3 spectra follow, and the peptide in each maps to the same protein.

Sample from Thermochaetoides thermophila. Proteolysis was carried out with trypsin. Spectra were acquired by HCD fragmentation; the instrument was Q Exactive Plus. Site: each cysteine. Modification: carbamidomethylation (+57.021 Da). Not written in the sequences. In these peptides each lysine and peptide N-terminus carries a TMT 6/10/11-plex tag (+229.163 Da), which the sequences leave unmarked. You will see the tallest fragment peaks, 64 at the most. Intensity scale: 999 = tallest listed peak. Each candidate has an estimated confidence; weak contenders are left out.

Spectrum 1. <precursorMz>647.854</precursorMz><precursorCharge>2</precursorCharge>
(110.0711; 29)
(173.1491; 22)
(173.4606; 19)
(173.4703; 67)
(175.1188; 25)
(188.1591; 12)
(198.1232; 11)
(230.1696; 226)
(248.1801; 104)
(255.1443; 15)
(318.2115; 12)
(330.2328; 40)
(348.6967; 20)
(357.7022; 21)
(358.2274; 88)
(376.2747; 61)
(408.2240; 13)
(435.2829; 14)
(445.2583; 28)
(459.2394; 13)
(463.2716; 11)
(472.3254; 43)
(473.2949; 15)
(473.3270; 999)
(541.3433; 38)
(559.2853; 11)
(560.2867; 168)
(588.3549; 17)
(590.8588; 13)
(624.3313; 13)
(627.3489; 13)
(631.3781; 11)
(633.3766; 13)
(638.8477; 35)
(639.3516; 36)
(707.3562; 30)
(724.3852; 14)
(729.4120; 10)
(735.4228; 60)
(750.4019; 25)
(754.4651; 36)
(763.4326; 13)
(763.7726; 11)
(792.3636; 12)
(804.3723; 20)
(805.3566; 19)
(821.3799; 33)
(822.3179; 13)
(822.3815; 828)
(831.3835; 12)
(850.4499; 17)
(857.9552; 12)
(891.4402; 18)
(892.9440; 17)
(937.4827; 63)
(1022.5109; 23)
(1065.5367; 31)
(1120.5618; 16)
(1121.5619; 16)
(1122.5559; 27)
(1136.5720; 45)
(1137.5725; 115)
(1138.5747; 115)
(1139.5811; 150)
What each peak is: 230.1696 tag ion | 330.2328 a1 | 358.2274 b1 | 376.2747 y1 | 445.2583 b2 | 473.3270 y2 | 560.2867 b3 | 588.3549 y3 | 638.8477 parent-H2O++ | 639.3516 parent-H2O++ iso1 | 707.3562 b4 | 735.4228 y4 | 804.3723 b5-H2O | 805.3566 b5-NH3 | 822.3815 b5 | 850.4499 y5 | 937.4827 y6
Proposed peptide: QSDFDPK [99%]

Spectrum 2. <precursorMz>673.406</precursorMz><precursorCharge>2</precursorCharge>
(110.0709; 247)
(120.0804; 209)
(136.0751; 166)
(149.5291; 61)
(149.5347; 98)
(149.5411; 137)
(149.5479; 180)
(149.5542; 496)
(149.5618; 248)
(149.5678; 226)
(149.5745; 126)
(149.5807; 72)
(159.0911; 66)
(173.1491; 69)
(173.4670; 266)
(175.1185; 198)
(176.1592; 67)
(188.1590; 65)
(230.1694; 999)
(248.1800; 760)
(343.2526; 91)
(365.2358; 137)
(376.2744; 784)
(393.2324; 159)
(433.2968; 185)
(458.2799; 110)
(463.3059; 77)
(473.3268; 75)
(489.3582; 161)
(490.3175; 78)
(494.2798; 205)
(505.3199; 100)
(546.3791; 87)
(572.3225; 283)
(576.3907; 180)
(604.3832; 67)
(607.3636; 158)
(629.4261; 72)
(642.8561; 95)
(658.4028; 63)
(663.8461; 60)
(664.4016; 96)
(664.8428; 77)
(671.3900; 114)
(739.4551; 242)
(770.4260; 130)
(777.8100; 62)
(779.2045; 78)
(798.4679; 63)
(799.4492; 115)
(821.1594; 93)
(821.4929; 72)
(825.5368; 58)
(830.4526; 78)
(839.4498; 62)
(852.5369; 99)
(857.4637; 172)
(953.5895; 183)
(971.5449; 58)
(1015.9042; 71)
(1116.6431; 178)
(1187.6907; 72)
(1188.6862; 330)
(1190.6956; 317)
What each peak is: 136.0751 immonium Y | 230.1694 tag ion | 365.2358 a1 | 376.2744 y1 | 393.2324 b1 | 489.3582 y2 | 494.2798 b2 | 576.3907 y3 | 607.3636 b3 | 664.4016 parent-H2O++ | 739.4551 y4 | 770.4260 b4 | 839.4498 b5-H2O | 852.5369 y5 | 857.4637 b5 | 953.5895 y6
Proposed peptide: YTIYSIK [99%]

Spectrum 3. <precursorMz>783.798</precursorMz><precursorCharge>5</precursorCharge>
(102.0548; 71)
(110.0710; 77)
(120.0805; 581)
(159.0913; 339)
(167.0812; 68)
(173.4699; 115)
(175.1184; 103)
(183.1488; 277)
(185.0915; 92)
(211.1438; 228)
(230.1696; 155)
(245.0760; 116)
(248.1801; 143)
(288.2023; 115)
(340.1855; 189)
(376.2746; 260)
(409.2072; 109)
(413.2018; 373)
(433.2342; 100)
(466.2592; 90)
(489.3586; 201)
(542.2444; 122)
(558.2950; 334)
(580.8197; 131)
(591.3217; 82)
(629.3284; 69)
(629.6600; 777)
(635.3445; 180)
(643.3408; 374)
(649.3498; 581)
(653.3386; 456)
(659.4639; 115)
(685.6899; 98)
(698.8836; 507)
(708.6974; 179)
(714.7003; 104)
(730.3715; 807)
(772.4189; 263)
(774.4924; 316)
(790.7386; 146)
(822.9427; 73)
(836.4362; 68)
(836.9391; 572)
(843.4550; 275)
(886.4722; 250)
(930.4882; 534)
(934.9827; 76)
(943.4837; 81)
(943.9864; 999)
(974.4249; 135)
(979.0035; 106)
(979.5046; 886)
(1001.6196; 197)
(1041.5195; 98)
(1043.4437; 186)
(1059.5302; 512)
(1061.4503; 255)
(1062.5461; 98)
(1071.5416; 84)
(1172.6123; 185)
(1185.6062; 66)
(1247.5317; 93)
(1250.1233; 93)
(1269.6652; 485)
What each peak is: 102.0548 immonium E | 110.0710 immonium H | 120.0805 immonium F | 159.0913 immonium W | 167.0812 int(PS-H2O) | 175.1184 y1 | 183.1488 int(PL-CO) | 185.0915 int(PS) | 211.1438 int(PL) | 230.1696 tag ion | 245.0760 int(DE) | 288.2023 y2 | 340.1855 int(PLE) | 413.2018 int(PSID) | 433.2342 b6+++ | 466.2592 b7+++ | 542.2444 int(PSIDE) | 558.2950 b9+++ | 580.8197 b5++ | 591.3217 b10+++ | 629.6600 b11+++ | 643.3408 y5 | 649.3498 b6++ | 653.3386 b12+++ | 685.6899 b13+++ | 698.8836 b7++ | 714.7003 b14+++ | 730.3715 y6 | 772.4189 b8++ | 790.7386 b16+++ | 836.9391 b9++ | 843.4550 y7 | 886.4722 b10++ | 930.4882 y8 | 934.9827 b11-H2O++ | 943.9864 b11++ | 979.5046 b12++ | 1041.5195 y9-H2O | 1059.5302 y9 | 1062.5461 b23+++ | 1071.5416 b14++ | 1172.6123 y10 | 1185.6062 b16++ | 1250.1233 b17++ | 1269.6652 y11
Proposed peptide: KWEEEHVFEVDAPSIDEFPLESISPEELR [99%]

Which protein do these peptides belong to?
leucine--tRNA ligase (CTHT_0015400, G0S1Z5, Chaetomium thermophilum).

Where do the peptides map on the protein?
KWEEEHVFEVDAPSIDEFPLESISPEELR (40-68), YTIYSIK (268-274), QSDFDPK (965-971).

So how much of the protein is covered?
43 of 1121 residues (4%).